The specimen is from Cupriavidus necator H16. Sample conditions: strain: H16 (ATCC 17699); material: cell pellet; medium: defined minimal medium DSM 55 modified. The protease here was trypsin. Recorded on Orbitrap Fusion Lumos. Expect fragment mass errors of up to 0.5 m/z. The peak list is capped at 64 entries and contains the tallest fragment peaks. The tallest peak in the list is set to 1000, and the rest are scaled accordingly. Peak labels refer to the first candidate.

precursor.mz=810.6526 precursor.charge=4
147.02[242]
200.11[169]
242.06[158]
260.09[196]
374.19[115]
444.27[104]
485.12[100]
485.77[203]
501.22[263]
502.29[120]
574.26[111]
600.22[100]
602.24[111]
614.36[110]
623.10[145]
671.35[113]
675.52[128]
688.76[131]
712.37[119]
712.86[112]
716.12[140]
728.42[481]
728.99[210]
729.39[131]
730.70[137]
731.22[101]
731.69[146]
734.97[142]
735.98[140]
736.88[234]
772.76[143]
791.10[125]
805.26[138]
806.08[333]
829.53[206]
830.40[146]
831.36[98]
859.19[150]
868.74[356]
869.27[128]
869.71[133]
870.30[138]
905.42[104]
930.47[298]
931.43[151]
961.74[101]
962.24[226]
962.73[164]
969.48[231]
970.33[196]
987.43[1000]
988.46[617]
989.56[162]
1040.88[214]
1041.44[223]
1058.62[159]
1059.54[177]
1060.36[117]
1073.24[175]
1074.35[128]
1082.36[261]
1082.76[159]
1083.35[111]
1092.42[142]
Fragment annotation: {"y1 +K": 147.02, "y2 +L": 260.09, "y4 +AL": 444.27, "y5 +G": 501.22, "y6 +L": 614.36, "y7 +N": 728.42, "y8 +T": 829.53, "y9 +T": 930.47, "y11 +AG": 1058.62, "b2 +AK": 200.11, "b6": 602.24, "b9 +QQE": 987.43, "b15(2+)": 868.74, "b19(2+)": 1040.88, "y10-H2O": 969.48, "a4": 374.19, "a6": 574.26, "precursor-H2O(4+)": 806.08, "y5+i": 502.29, "y9+i": 931.43, "b9+i": 988.46}
Plausible peptides:
1) AKDSAEQQEAM[Oxidation]QKFQADTGTAGTTNLGALLK (99%)
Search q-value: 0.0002 | Neutral mass: 3238.581 Da | Stretches of unproven order: A1-K2, D3-E6, Q7-E9, A10-Q15, A16-G19, A21-G22, A28-L29